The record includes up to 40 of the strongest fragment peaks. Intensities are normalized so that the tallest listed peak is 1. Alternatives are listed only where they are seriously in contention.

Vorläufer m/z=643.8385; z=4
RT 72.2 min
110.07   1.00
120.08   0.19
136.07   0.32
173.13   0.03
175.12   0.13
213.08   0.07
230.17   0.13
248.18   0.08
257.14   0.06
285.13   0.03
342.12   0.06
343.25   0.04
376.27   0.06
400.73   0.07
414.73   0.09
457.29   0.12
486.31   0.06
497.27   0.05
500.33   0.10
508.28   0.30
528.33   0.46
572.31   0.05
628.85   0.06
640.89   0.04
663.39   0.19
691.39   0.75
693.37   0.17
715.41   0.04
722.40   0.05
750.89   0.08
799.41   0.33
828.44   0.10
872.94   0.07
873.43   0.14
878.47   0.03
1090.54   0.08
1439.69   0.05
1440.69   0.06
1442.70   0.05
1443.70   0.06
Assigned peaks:
| m/z | ion |
|---|---|
| 110.07 | H immonium |
| 120.08 | F immonium |
| 136.07 | Y immonium |
| 175.12 | y(1) |
| 213.08 | int PD |
| 230.17 | whole tag |
| 257.14 | int HF-CO |
| 285.13 | int HF |
| 342.12 | int PDE |
| 343.25 | b(1) |
| 414.73 | b(5)^2 |
| 457.29 | b(2) |
| 500.33 | a(3) |
| 508.28 | y(4) |
| 528.33 | b(3) |
| 572.31 | y(7)^2 |
| 628.85 | y(8)^2 |
| 663.39 | a(4) |
| 691.39 | b(4) |
| 693.37 | y(9)^2 |
| 750.89 | y(10)^2 |
| 799.41 | y(11)^2 |
| 828.44 | b(5) |
| 872.94 | y(12)^2 |
Rank 1: (+229.16)-INAYHFPDELYK(+229.16)DGYIR - 0.99
Precursor error: -10.8 ppm | Matched intensity: 84% | Organism: Mus musculus | Neutral mass: 2571.325 Da | Residues the ladder does not order: Y11-D13, G14-I16

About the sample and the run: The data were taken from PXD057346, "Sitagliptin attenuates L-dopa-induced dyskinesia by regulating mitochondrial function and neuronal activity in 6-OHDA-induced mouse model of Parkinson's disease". The sample originates from Mus musculus. Cleavage enzyme: trypsin. MS instrument: Orbitrap Exploris 240 | fragmentation: HCD.